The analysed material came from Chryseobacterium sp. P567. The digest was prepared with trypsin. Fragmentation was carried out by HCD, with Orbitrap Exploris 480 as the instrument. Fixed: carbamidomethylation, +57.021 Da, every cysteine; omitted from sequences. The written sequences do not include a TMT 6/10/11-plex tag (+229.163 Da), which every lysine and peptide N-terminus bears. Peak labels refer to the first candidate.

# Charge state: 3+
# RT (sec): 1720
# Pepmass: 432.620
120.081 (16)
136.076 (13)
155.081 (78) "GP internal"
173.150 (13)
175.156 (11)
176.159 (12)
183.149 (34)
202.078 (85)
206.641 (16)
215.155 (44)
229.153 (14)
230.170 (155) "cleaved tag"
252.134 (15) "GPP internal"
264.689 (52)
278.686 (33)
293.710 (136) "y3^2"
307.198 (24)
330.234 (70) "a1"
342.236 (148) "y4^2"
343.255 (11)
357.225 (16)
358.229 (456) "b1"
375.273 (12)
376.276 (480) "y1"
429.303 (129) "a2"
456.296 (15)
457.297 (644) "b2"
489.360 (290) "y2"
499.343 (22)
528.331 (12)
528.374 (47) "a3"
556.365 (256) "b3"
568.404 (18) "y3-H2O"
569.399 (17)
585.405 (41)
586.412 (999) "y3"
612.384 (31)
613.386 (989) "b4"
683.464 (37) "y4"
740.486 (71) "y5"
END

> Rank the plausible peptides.
QVVGPPLK [99%]

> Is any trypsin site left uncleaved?
Missed sites: 0.

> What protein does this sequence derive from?
C-type cytochrome (EU348_18220, A0A411DRN9, Chryseobacterium indologenes), residues 52 to 59.

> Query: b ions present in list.
b1, b2, b3 and b4.